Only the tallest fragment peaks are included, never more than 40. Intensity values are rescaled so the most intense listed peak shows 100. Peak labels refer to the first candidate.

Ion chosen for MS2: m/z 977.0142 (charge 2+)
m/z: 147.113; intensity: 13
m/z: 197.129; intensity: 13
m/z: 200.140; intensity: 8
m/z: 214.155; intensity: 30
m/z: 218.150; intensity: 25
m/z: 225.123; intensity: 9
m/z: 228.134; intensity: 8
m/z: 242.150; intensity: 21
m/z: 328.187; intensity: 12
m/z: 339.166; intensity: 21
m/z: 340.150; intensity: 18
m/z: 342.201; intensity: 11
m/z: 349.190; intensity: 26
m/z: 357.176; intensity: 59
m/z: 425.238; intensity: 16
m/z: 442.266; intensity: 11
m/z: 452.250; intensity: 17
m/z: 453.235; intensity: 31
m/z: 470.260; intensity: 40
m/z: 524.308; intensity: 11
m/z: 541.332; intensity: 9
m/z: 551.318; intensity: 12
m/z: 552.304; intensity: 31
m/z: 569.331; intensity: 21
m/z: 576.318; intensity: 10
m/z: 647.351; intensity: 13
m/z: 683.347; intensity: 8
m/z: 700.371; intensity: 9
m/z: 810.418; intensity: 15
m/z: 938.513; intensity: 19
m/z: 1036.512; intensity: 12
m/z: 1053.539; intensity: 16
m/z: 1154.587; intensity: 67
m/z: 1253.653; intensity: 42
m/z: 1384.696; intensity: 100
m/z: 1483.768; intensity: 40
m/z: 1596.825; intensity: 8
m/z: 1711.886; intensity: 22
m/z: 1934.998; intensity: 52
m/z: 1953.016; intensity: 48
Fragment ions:
147.113 y1
218.150 y2
349.190 y3
576.318 y5
647.351 y6
810.418 y7
938.513 y8
1053.539 y9
1154.587 y10
1253.653 y11
1384.696 y12
1483.768 y13
1711.886 y15
242.150 b2
357.176 b3
470.260 b4
569.331 b5
700.371 b6
200.140 y2-H2O
1036.512 y9-NH3
225.123 b2-NH3
339.166 b3-H2O
340.150 b3-NH3
452.250 b4-H2O
453.235 b4-NH3
551.318 b5-H2O
552.304 b5-NH3
683.347 b6-NH3
214.155 a2
442.266 a4
541.332 a5
1953.016 p
228.134 int. NI
328.187 int. DLV
342.201 int. LDL
ID: QLDLVMVTDKYANIMAK
Estimated probability: 99%
Monoisotopic mass: 1952.0111 Da | Error: +1.4 ppm | Intensity explained: 89% | Cleavages seen: 14 of 16 | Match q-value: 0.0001 | Residues whose order the peaks leave open: Q1-L2, N13-I14

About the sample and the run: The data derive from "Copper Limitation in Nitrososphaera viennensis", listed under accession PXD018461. The sample comes from Nitrososphaera viennensis EN76. The sample: strain: EN76; material: cells; treatment: copper limitation (TETA chelator); time: 13 days; extract: TRIzol protein extract. Cleaved with trypsin. Instrument: Q Exactive Plus. The software merged each recognised isotope cluster into one peak at charge 1.